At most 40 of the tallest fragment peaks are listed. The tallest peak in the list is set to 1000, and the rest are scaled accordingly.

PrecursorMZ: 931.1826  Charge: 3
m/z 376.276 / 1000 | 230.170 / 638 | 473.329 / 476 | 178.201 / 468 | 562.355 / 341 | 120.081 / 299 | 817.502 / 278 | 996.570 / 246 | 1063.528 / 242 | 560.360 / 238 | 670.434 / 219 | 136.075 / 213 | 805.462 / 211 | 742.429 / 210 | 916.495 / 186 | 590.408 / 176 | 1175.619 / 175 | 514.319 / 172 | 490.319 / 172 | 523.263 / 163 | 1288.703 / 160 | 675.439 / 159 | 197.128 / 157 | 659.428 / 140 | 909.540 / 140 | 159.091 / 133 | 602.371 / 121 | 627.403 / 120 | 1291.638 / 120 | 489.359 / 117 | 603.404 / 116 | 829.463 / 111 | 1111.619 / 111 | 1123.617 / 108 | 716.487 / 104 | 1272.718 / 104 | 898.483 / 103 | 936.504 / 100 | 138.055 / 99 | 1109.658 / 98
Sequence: (+229.16)-IVVEFLQNNPDAVYEDLINK(+229.16) (prob. 0.90)
Modified residues: a TMT 6/10/11-plex tag on the N-terminus and a TMT 6/10/11-plex tag on K20 | Elemental formula: C122[13C]8H205N27[15N]2O38 | Monoisotopic mass: 2790.5209 Da | Share of listed intensity explained: 39% | Bonds covered: 8 of 19 | Protein's organism: Mus musculus | Observed mass: 2790.526 Da
Peak annotations: 120.081 -> immonium F | 136.075 -> immonium Y | 230.170 -> whole tag | 376.276 -> y1 | 490.319 -> y2 | 603.404 -> y3 | 670.434 -> b4 | 716.487 -> y4 | 817.502 -> b5 | 1123.617 -> y7 | 1175.619 -> y18(2+)

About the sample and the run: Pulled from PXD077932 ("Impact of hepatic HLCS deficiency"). This one is from Mus musculus. Study of how liver-specific loss of the biotin ligase Hlcs, which removes all biotin-dependent carboxylation, changes the liver proteome. Livers of 24 h fasted Hlcs floxed mice injected with eGFP (control) or iCre virus were pooled in one TMT 10-plex set and fractionated into 24 fractions. Recorded for this sample: run type: fraction series; material: liver; genotype: Hlcs floxed; time: 24 h fasted; tmt mix: eGFP-injected control and iCre-injected Hlcs liver knockout; fraction: 11. The proteins had been digested by trypsin. Fragmentation by HCD; spectra measured on Orbitrap Fusion Lumos.